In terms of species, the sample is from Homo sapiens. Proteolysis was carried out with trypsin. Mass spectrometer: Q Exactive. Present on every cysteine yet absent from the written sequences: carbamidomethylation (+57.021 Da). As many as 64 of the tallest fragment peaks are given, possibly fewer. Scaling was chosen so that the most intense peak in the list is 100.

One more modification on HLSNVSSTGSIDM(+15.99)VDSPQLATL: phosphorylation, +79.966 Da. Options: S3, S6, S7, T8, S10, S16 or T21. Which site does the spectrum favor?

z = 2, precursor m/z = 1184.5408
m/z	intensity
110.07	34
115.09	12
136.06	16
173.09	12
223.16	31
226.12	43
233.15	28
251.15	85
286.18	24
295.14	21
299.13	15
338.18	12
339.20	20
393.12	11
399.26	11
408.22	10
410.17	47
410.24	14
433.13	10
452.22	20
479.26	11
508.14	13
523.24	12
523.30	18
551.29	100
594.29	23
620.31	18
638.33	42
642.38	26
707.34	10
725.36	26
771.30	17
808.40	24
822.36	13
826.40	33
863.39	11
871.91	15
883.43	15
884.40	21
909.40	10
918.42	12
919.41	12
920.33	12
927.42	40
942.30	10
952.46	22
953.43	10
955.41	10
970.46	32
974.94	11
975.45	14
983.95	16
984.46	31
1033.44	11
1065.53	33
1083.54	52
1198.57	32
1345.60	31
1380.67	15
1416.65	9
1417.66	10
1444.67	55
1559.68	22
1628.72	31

Localization to S16 is in line with y2 at 233.15 and y6 at 642.38; localization to T21 is not. With the modification on S16 there is a fit to b10 at 970.46, b11 at 1083.54 and b12 at 1198.57; with it on S10 there is not. What is seen for b8 at 826.40, b10 at 970.46 and b11 at 1083.54 fits S16 and does not fit T8. With the modification at S16, the peptide reads HLSNVSSTGSIDM(+15.99)VDS(+79.97)PQLATL.

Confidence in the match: 99%
Fragment matches: 110.07 imm H, 173.09 int. AT, 223.16 a2, 226.12 int. PQ, 233.15 y2, 251.15 b2, 286.18 y3-H2O, 338.18 b3, 339.20 int. PQL, 393.12 int. S(+79.97)PQ, 399.26 y4-H2O, 410.24 int. PQLA, 452.22 b4, 508.14 int. DS(+79.97)PQ, 523.30 a5, 551.29 b5, 620.31 b6-H2O, 638.33 b6, 642.38 y6, 707.34 b7-H2O, 725.36 b7, 808.40 b8-H2O, 826.40 b8, 863.39 b17-H3PO4(2+), 883.43 b9, 927.42 b18-H3PO4(2+), 953.43 b10-NH3, 970.46 b10, 983.95 b19-H3PO4(2+), 1065.53 b11-H2O, 1083.54 b11, 1198.57 b12, 1345.60 b13, 1380.67 b14-CH4SO, 1444.67 b14, 1628.72 b16-H3PO4